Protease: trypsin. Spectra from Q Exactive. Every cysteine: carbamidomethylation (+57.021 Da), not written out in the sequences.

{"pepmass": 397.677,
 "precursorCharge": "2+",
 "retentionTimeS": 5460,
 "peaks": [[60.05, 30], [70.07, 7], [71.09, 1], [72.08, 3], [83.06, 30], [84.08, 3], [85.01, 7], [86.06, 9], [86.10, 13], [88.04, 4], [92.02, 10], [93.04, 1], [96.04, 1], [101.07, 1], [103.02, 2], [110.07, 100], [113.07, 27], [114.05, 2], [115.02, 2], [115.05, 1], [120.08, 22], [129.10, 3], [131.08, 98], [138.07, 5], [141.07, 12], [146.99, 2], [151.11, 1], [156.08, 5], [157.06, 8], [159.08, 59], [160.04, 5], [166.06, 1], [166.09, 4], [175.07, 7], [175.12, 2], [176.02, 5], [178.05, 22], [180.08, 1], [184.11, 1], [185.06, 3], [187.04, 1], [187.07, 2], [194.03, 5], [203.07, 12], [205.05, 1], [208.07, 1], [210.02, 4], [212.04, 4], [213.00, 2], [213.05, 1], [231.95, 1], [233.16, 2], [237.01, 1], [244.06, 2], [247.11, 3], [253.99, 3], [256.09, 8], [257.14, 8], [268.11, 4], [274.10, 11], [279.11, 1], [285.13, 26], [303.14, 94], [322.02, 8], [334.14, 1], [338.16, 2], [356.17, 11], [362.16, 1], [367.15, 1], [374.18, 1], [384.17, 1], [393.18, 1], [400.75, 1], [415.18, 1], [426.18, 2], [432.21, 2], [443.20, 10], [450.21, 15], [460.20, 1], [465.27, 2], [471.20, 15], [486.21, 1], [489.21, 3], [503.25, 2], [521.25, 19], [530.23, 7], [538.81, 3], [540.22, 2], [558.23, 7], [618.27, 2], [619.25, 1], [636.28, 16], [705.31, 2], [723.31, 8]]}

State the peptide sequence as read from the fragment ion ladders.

With m/z 397.677 and charge 2+, the precursor has a neutral mass of 793.339 Da.

y fragments, read from the C-terminus, starting with one water and one proton (19.018):
y1 166.09: +147.07 = F
y2 303.14: +137.05 = H
y3 450.21: +147.07 = F
y4 521.25: +71.04 = A
y5 636.28: +115.03 = D
y6 723.31: +87.03 = S
Beyond the last y ion, up to the whole peptide (MH+): 71.04 = A

b series, read from the N-terminus, beginning at a proton (1.007):
b2 159.08: +158.07 = a gap (could be A + S, or G + T, in either order)
b3 274.10: +115.02 = D

The matched peptide is ASDAFHF, calculated mass 793.340 Da.

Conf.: high
Fragment ions:
y1 166.09
y2 303.14
y3 450.21
y4 521.25
y5 636.28
y6 723.31
y6^2 362.16
b2 159.08
b3 274.10
y2-18 285.13
y3-18 432.21
y5-18 618.27
b2-18 141.07
b3-18 256.09
a2 131.08
internal SD-28 175.07
internal SD-18 185.06
internal DA 187.07
internal SD 203.07
internal DAF 334.14
internal AFH 356.17
internal DAFH 471.20
Imm-S 60.05
Imm-D 88.04
Imm-H 110.07
Imm-F 120.08